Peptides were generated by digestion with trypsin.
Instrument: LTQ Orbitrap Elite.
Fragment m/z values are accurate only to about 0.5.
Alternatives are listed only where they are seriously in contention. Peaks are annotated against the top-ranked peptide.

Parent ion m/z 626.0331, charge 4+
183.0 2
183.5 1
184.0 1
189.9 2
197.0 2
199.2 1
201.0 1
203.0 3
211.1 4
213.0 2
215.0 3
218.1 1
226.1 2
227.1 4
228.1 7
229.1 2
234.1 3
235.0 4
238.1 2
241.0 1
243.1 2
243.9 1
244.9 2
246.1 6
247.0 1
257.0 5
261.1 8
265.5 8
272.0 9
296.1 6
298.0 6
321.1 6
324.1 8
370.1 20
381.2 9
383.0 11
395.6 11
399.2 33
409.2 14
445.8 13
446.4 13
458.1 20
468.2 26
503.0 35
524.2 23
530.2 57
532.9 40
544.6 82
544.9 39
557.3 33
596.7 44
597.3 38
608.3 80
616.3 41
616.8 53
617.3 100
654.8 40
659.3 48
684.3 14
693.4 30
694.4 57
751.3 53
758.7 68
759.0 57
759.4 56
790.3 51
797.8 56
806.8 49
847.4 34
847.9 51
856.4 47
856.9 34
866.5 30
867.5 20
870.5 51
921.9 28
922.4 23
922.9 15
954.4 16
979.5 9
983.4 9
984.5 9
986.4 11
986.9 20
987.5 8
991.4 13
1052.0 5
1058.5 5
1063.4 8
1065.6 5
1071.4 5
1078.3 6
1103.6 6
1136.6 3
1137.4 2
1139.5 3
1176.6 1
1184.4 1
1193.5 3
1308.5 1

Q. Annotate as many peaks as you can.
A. 399.2 (y(3)) | 530.2 (y(4)) | 265.5 (y(4)^2) | 659.3 (y(5)) | 790.3 (y(6)) | 395.6 (y(6)^2) | 654.8 (y(12)^2) | 544.9 (y(14)^3) | 759.0 (y(19)^3) | 228.1 (b(2)) | 870.5 (b(7)) | 1193.5 (b(9)) | 597.3 (b(9)^2) | 806.8 (b(14)^2) | 856.4 (b(15)^2) | 921.9 (b(16)^2) | 986.9 (b(17)^2) | 1052.0 (b(18)^2) | 381.2 (y(3)-18) | 211.1 (b(2)-17) | 468.2 (b(4)-18)

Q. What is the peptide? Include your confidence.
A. VQEELRDWHGSGMSVMEMSHR 99%

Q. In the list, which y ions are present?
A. y3, y4, y5, y6, y12, y14 and y19.